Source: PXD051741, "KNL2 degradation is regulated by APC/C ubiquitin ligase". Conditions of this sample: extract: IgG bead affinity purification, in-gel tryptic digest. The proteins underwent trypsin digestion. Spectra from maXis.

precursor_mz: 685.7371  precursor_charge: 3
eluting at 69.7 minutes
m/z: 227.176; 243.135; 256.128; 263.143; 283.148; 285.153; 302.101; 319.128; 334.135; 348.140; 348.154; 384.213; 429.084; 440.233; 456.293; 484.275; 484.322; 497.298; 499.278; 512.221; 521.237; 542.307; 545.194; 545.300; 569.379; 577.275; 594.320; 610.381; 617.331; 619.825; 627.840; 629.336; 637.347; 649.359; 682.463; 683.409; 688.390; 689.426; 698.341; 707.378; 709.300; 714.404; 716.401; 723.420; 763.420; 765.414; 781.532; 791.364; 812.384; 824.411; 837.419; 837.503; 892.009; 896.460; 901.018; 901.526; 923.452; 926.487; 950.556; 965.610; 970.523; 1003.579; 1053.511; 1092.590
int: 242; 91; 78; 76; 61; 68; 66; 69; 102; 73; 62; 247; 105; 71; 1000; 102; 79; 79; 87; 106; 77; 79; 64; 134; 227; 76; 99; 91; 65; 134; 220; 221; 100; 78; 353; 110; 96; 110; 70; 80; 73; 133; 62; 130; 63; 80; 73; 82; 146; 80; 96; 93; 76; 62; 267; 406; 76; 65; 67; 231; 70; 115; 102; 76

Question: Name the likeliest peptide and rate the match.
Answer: [+42.0106]-LVELLQHQSPSVLIPALR
Assignment confidence: 85%

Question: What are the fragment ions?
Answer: 227.176 [a(2)], 243.135 [int. EL], 384.213 [b(3)], 456.293 [y(4)], 484.275 [int. ELLQ], 497.298 [b(4)], 569.379 [y(5)], 594.320 [b(10)++], 610.381 [b(5)], 629.336 [b(11)-NH3++], 682.463 [y(6)], 714.404 [y(13)-H2O++], 723.420 [y(13)++], 781.532 [y(7)], 892.009 [y(16)-H2O++], 901.018 [y(16)++], 901.526 [y(16)++ 13C], 950.556 [y(17)++], 965.610 [y(9)]

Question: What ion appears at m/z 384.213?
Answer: That's b(3) at m/z 384.213, in other words the first 3 residues (LVE), charge 1+.

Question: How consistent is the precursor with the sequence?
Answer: The m/z calculates to 685.7369, so the error is +0.3 ppm.